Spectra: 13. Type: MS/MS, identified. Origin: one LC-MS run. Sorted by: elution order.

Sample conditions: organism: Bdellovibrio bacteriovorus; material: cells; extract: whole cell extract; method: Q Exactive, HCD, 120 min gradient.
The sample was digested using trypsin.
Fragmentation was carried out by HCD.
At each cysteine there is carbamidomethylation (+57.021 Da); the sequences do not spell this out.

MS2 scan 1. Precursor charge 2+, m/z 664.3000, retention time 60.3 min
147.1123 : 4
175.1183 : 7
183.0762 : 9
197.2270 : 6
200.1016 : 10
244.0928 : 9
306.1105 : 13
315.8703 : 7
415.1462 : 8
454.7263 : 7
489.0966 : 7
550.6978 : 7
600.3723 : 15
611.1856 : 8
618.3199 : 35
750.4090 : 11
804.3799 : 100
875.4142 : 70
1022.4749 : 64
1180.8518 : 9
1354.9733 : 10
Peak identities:
175.1183: y1
244.0928: int NE
306.1105: b3
618.3199: y5
804.3799: y7
875.4142: y8
1022.4749: y9
Possible sequences:
#1 TGM[Oxidation]FAGESNELR (prob. 90%)

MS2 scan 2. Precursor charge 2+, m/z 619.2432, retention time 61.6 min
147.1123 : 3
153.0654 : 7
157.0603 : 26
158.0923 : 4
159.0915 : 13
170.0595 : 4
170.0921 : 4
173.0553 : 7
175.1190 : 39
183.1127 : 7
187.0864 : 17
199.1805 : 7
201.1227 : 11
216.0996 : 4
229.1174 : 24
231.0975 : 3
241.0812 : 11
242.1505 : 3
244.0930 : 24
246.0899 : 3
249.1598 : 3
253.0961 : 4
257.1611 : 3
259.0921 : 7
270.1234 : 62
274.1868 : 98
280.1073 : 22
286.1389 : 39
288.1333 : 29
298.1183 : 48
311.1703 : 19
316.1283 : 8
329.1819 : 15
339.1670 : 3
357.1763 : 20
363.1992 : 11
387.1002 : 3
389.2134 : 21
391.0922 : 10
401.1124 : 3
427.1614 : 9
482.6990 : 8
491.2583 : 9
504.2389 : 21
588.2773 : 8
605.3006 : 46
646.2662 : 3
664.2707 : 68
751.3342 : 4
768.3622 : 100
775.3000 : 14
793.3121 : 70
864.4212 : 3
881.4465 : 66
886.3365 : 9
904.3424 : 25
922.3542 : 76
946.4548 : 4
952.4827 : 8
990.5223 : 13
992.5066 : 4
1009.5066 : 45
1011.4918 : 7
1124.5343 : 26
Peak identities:
158.0923: y1-NH3
159.0915: Imm-W
175.1190: y1
231.0975: int EE-CO
241.0812: int EE-H2O
257.1611: y2-NH3
259.0921: int EE
274.1868: y2
288.1333: a2
298.1183: b2-H2O
316.1283: b2
389.2134: y3
391.0922: int CDD
427.1614: b3-H2O
504.2389: y4
646.2662: y5-H2O
664.2707: y5
775.3000: y6-H2O
793.3121: y6
904.3424: y7-H2O
922.3542: y7
Possible sequences:
#1 EWEECDDVR (prob. 99%)

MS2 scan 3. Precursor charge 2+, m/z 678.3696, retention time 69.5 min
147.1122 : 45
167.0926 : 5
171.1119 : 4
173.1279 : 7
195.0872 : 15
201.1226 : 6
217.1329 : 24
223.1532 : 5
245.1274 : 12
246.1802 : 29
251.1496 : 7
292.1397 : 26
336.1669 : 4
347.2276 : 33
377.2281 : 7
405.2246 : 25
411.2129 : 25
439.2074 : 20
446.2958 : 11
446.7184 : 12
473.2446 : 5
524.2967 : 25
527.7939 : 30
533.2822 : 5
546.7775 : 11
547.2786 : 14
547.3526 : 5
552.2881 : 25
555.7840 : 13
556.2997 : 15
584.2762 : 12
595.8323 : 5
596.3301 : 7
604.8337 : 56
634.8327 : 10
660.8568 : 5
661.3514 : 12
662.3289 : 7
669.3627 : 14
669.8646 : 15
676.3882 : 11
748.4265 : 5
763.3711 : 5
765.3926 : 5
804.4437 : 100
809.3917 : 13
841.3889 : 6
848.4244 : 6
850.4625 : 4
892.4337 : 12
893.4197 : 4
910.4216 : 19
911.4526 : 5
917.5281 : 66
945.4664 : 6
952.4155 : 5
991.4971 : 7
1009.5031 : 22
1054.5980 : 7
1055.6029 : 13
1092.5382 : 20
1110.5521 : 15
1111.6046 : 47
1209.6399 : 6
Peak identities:
147.1122: y1
167.0926: int GH-CO
171.1119: int LG
173.1279: int TV-CO
195.0872: int GH
201.1226: int TV
217.1329: a2
223.1532: int HL-CO
245.1274: b2
246.1802: y2
251.1496: int HL
292.1397: int PGH
347.2276: y3
405.2246: int PGHL
411.2129: a4
439.2074: b4
446.2958: y4
446.7184: b9-H2O^2
524.2967: a5
527.7939: y10^2
533.2822: int PGHLGA
546.7775: b11-H2O^2
547.2786: b11-H2O^2 iso1
552.2881: b5
555.7840: b11^2
556.2997: y11^2
595.8323: y12-H2O^2
596.3301: y12-H2O^2 iso1
604.8337: y12^2
669.3627: precursor-H2O^2
669.8646: precursor-H2O^2 iso1
676.3882: y6
804.4437: y8
809.3917: b8
892.4337: b9-H2O
917.5281: y9
991.4971: b10-H2O
1009.5031: b10
1054.5980: y10
1092.5382: b11-H2O
1110.5521: b11
1111.6046: y11
Possible sequences:
#1 FPGHLGAETVTVK (prob. 99%)

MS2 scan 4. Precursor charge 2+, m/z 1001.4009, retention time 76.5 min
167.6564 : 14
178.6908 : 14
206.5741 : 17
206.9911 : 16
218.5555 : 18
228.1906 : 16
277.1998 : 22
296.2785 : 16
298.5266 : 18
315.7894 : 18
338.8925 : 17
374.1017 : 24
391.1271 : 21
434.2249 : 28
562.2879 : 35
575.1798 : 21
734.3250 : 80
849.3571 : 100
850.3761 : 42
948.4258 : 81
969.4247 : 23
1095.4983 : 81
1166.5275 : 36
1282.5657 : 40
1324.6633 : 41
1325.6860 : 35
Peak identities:
374.1017: b3-NH3
391.1271: b3
434.2249: y4
562.2879: y6
575.1798: b5-NH3
734.3250: y8
849.3571: y9
948.4258: y10
1095.4983: y11
1166.5275: y12
Possible sequences:
#1 QDM[Oxidation]SNEDAFVDGDGAATDK (prob. 90%)

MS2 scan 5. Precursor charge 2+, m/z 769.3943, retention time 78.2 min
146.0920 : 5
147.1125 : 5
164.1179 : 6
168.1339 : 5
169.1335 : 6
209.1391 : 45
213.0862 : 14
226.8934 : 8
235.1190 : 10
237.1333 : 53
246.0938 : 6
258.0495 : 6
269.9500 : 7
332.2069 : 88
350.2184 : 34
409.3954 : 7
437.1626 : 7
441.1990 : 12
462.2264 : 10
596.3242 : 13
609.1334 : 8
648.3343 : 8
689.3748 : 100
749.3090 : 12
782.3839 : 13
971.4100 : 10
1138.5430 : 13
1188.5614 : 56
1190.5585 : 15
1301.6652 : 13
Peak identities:
147.1125: y1
209.1391: a2
235.1190: int PH
237.1333: b2
332.2069: b3-H2O
350.2184: b3
462.2264: y4
1188.5614: y10
1301.6652: y11
Possible sequences:
#1 HVIPHFTIMDEAK (prob. 90%)

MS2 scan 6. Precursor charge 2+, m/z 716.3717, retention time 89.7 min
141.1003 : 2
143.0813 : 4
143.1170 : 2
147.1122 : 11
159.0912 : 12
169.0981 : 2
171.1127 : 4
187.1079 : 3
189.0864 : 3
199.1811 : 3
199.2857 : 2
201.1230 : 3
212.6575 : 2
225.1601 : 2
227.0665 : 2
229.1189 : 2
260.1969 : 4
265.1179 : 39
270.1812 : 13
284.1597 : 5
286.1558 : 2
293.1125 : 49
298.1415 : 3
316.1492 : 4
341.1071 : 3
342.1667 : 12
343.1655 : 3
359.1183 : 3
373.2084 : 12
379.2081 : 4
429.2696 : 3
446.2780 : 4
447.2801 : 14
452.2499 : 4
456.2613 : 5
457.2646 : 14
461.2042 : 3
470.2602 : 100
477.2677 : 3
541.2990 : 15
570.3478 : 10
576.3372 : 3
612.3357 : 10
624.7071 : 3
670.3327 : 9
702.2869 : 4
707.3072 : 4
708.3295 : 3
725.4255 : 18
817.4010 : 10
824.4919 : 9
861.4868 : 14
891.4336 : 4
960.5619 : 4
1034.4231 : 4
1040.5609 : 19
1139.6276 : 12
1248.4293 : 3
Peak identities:
141.1003: int AP-CO
143.0813: int AA
147.1122: y1
169.0981: int AP
187.1079: int VS
201.1230: int EV-CO
229.1189: int EV
265.1179: a2
293.1125: b2
298.1415: int EVS-H2O
316.1492: int EVS
373.2084: y3
452.2499: y4-H2O
461.2042: b4-H2O
470.2602: y4
477.2677: y9^2
541.2990: y5
612.3357: y6
725.4255: y7
824.4919: y8
891.4336: b8
1040.5609: y10
1139.6276: y11
Possible sequences:
#1 YEVSEVIAAPPEK (prob. 99%)

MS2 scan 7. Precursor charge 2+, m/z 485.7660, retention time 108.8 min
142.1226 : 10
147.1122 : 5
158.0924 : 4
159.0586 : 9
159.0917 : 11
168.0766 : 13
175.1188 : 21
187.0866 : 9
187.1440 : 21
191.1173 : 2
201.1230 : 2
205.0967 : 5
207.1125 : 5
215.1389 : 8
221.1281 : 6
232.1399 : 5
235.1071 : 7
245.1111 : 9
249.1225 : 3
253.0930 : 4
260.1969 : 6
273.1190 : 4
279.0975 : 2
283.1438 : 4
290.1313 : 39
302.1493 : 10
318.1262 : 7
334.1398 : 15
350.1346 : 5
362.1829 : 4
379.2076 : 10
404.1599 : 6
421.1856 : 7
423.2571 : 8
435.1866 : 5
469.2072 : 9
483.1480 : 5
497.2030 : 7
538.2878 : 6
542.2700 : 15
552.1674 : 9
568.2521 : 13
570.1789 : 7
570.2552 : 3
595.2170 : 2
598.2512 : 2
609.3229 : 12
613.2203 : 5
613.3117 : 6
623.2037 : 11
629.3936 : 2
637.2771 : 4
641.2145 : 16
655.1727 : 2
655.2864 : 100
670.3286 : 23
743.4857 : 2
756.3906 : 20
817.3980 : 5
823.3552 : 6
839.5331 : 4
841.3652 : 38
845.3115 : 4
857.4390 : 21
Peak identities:
147.1122: y1
187.1440: a2
215.1389: b2
260.1969: y2
423.2571: y3
538.2878: y4
609.3229: y5
756.3906: y6
857.4390: y7
Possible sequences:
#1 ITFADYIK (prob. 99%)
Likely co-fragmented peptide: MWSFMDR (2+, m/z 486.71): y1 175.1188, b2 318.1262, y3 421.1856, y4 568.2521, y5 655.2864, y6 841.3652

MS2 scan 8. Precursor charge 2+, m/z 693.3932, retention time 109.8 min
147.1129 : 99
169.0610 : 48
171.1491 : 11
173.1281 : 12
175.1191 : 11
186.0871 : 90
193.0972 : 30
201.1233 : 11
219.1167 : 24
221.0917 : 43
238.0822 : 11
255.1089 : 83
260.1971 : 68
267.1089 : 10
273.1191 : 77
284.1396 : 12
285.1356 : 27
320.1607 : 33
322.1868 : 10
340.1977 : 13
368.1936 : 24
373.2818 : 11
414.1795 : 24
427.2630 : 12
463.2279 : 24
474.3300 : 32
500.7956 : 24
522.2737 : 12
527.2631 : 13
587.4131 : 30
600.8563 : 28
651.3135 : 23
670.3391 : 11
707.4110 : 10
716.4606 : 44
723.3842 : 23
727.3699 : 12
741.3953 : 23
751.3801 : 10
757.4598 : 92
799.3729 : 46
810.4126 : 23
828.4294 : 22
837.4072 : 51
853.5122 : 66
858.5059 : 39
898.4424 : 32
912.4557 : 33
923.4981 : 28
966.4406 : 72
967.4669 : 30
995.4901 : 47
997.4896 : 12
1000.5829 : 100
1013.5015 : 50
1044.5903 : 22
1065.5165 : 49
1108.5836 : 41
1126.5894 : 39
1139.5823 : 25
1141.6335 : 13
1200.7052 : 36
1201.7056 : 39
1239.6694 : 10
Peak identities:
147.1129: y1
169.0610: b2-NH3
173.1281: int SI-CO
186.0871: b2
201.1233: int SI
255.1089: b3-H2O
260.1971: y2
267.1089: int HE
273.1191: b3
285.1356: int FH
368.1936: b4-H2O
373.2818: y3
414.1795: int FHE
427.2630: y7^2
474.3300: y4
500.7956: y8^2
527.2631: int IFHE
587.4131: y5
600.8563: y10^2
670.3391: b6
716.4606: y6
799.3729: b7
853.5122: y7
912.4557: b8
995.4901: b9-H2O
1000.5829: y8
1013.5015: b9
1108.5836: b10-H2O
1126.5894: b10
1200.7052: y10
1201.7056: y10 iso1
1239.6694: b11
Possible sequences:
#1 GQSIFHELTLLK (prob. 99%)

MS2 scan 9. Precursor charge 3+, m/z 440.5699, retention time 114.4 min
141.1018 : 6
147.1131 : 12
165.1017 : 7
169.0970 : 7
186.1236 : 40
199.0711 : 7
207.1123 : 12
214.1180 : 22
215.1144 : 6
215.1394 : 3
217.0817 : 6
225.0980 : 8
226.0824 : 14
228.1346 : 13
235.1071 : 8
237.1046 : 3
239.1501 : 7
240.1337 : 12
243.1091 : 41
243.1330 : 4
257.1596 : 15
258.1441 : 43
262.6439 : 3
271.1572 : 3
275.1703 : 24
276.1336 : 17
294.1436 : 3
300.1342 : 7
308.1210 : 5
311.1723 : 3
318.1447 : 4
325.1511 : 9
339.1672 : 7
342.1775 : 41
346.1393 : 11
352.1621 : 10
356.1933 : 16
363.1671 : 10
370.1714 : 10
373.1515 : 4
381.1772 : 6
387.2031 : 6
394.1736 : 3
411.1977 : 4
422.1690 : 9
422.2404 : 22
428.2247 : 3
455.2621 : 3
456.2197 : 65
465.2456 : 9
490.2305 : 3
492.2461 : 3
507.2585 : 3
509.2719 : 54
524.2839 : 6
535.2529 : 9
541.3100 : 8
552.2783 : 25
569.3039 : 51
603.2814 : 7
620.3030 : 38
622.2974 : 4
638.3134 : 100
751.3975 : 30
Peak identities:
147.1131: y1
186.1236: a2
199.0711: int ES-H2O
207.1123: int SF-CO
214.1180: b2
215.1144: int QN-CO
215.1394: int LE-CO
217.0817: int ES
228.1346: int VQ
235.1071: int SF
243.1091: int QN
243.1330: int LE
257.1596: y2-H2O
258.1441: y2-NH3
275.1703: y2
276.1336: int FQ
325.1511: b3-NH3
342.1775: b3
356.1933: int QNL
363.1671: int SFQ
422.2404: y3
428.2247: a4
455.2621: int VQNL
456.2197: b4
492.2461: y4-NH3
509.2719: y4
541.3100: a5
552.2783: b5-NH3
569.3039: b5
620.3030: y5-H2O
638.3134: y5
751.3975: y6
Possible sequences:
#1 NVQNLLESFQK (prob. 99%)

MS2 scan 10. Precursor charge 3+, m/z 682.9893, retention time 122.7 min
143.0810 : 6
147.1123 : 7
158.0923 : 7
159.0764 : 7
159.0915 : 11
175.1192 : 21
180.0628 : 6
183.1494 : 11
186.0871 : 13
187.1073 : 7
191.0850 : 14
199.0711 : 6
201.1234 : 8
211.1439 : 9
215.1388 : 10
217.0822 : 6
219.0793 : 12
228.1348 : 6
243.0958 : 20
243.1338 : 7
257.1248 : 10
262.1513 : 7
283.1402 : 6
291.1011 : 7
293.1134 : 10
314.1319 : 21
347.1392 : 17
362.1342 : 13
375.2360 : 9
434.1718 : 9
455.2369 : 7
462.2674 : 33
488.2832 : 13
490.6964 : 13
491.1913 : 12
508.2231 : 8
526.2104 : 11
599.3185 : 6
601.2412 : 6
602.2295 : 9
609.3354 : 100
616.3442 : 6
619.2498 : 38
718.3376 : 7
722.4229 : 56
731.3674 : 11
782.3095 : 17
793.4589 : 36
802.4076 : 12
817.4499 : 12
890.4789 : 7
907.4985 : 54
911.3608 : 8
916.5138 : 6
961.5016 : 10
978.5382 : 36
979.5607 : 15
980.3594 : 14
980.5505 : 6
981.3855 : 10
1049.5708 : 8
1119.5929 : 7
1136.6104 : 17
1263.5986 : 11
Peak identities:
143.0810: int AA
158.0923: y1-NH3
159.0764: int SA
175.1192: y1
186.0871: int GQ
191.0850: a2
199.0711: int ES-H2O
201.1234: int SL
217.0822: int ES
219.0793: b2
257.1248: int AAN
262.1513: y2
283.1402: b3-CH4SO
293.1134: int YE
347.1392: b3
375.2360: y3
434.1718: b4
462.2674: y4
491.1913: b5
601.2412: b6-H2O
602.2295: b6-NH3
609.3354: y5
619.2498: b6
722.4229: y6
782.3095: b7
793.4589: y7
890.4789: y8-NH3
907.4985: y8
911.3608: b8
961.5016: y9-NH3
978.5382: y9
1049.5708: y10
1119.5929: y11-NH3
1136.6104: y11
Possible sequences:
#1 M[Oxidation]AQSGQYESAANALFSLSR (prob. 99%)
Likely co-fragmented peptide: GFGFVEMSDDSAADQAIER (3+, m/z 682.30): y4 488.2832, y5 616.3442, y6 731.3674, y7 802.4076

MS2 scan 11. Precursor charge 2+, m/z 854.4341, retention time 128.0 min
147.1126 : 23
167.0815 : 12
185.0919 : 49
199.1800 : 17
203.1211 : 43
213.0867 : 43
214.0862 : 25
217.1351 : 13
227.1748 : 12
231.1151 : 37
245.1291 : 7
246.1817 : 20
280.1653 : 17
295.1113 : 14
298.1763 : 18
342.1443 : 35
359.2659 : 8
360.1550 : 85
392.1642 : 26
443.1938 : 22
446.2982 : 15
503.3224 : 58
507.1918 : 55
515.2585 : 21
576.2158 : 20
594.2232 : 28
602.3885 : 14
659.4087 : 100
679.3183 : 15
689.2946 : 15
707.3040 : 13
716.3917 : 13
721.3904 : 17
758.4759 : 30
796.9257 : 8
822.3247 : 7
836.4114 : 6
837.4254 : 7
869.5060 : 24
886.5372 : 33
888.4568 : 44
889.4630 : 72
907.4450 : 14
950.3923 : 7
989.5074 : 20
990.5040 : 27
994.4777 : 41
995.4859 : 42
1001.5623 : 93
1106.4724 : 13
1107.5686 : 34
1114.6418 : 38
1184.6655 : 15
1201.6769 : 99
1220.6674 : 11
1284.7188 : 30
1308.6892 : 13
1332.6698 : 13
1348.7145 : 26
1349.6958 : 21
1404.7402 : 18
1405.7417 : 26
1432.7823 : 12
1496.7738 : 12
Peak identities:
147.1126: y1
185.0919: a2
213.0867: b2
217.1351: int PF-CO
245.1291: int PF
246.1817: y2
295.1113: int FM[Oxidation]
342.1443: b3-H2O
359.2659: y3
360.1550: b3
392.1642: int PFM[Oxidation]
443.1938: b4-CH4SO
446.2982: y4
503.3224: y5
507.1918: b4
576.2158: b5-H2O
594.2232: b5
602.3885: y6
659.4087: y7
689.2946: b6-H2O
707.3040: b6
758.4759: y8
796.9257: y15^2
822.3247: b7
869.5060: y9-NH3
886.5372: y9
950.3923: b8
1001.5623: y10
1106.4724: b10
1114.6418: y11
1184.6655: y12-NH3
1201.6769: y12
1284.7188: y13-CH4SO
1348.7145: y13
Possible sequences:
#1 DPFM[Oxidation]SIDQVGVGSLVK (prob. 99%)

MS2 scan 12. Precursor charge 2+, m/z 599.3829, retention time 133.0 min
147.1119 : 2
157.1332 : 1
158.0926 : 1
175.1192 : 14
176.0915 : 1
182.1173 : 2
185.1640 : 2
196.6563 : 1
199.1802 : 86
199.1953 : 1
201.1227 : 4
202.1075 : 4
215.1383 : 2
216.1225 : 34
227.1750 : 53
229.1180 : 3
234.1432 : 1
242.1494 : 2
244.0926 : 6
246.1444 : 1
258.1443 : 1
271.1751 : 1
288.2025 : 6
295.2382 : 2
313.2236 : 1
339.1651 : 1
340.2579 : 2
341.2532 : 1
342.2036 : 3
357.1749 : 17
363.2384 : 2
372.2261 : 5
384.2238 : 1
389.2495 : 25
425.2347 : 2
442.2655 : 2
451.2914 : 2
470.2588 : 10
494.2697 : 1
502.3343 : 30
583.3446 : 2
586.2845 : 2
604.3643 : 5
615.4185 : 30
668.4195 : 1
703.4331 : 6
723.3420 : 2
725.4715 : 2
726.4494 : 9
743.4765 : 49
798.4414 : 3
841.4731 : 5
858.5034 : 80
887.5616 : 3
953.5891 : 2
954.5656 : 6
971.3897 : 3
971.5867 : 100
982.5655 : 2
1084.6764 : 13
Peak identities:
158.0926: y1-NH3
175.1192: y1
199.1802: a2
201.1227: int LD-CO
215.1383: int IT
227.1750: b2
229.1180: int LD
242.1494: int QL
244.0926: int DQ
271.1751: y2-NH3
288.2025: y2
340.2579: b3
342.2036: int LLD
357.1749: int LDQ
363.2384: y6-H2O^2
372.2261: y3-NH3
389.2495: y3
470.2588: int LLDQ
502.3343: y4
583.3446: b5
615.4185: y5
725.4715: y6-H2O
726.4494: y6-NH3
743.4765: y6
841.4731: y7-NH3
858.5034: y7
954.5656: y8-NH3
971.5867: y8
1084.6764: y9
Possible sequences:
#1 LLLDQLITLR (prob. 99%)

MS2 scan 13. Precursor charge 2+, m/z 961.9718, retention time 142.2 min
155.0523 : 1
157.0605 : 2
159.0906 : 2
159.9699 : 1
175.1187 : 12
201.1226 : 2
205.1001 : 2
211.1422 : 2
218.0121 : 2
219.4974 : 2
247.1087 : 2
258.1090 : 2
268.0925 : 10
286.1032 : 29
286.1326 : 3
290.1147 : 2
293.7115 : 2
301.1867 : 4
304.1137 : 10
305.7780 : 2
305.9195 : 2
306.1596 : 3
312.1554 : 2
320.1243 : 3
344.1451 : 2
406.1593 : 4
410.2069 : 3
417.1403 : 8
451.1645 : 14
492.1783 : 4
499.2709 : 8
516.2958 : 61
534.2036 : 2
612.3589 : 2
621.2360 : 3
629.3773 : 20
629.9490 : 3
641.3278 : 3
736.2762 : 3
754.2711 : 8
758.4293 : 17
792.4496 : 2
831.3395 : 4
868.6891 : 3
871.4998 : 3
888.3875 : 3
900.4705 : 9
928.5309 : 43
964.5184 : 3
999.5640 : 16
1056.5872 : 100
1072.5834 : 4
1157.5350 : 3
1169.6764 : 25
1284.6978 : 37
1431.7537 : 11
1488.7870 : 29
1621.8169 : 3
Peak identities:
175.1187: y1
211.1422: int IP
286.1032: b3-H2O
290.1147: int TMG
304.1137: b3
306.1596: y2
320.1243: int GFD
417.1403: b4-H2O
451.1645: int MGFD
492.1783: b5
499.2709: y4-NH3
516.2958: y4
612.3589: y5-NH3
621.2360: b6-H2O
629.3773: y5
754.2711: b7
758.4293: y6
871.4998: y7
928.5309: y8
999.5640: y9
1056.5872: y10
1169.6764: y11
1284.6978: y12
1431.7537: y13
1488.7870: y14
Possible sequences:
#1 DSTMGFDIGAGLEIPLMR (prob. 99%)